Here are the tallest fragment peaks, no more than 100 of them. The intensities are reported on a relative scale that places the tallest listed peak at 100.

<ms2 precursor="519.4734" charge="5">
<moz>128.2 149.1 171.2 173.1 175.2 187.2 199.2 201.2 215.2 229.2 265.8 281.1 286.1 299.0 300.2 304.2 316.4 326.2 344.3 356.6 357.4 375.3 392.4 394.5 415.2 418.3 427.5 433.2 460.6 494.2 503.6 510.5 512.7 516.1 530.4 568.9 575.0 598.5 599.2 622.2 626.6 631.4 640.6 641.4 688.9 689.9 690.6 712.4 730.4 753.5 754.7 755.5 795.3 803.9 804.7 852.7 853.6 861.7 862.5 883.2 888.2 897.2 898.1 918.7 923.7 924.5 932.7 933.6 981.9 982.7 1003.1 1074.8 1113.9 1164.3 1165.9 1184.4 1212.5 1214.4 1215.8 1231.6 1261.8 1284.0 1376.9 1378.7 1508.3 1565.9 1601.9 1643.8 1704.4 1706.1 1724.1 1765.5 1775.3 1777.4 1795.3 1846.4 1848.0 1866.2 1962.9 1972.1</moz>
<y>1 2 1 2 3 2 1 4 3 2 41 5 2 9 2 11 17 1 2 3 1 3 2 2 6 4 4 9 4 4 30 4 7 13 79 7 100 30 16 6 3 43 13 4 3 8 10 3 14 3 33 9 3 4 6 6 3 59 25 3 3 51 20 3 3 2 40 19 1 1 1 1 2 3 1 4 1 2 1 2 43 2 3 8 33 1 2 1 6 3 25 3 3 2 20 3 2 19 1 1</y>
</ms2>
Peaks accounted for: y(1) (175.2) | y(2) (304.2) | y(3) (433.2) | y(4) (530.4) | y(4)^2 (265.8) | y(5) (631.4) | y(6) (730.4) | b(11)^2 (640.6) | b(12) (1378.7) | b(12)^2 (689.9) | b(13)^2 (754.7) | b(13)^3 (503.6) | b(15)^2 (861.7) | b(15)^3 (575.0) | b(16)^2 (897.2) | b(16)^3 (598.5) | b(17)^2 (932.7) | b(19)^3 (688.9) | y(2)-18 (286.1) | y(3)-18 (415.2) | y(6)-18 (712.4) | b(11)-18 (1261.8) | b(15)-18^2 (852.7) | b(16)-18^2 (888.2) | b(17)-18^2 (923.7) | y(5)^2 or b(5)-18^2 (316.4) | p-18^5 (516.1)
Proposed peptide: KKQYTSIHHGVVEVDAAVTPEER
Conf.: 0.99
Modifications: none; Formula: C113H181N33O37; Calculated monoisotopic mass: 2592.3296 Da; Share of listed intensity explained: 64%; Cleavages seen: 11 of 22; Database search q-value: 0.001; Organism: Homo sapiens; Precursor neutral mass: 2592.331 Da; Order not fixed by the main ion series: K1-V11, V14-D15

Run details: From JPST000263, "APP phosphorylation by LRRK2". The sample originates from Homo sapiens. For digestion, trypsin was used. The peptides were measured on Orbitrap Fusion. MS2 resolution: low (0.5 m/z tolerance).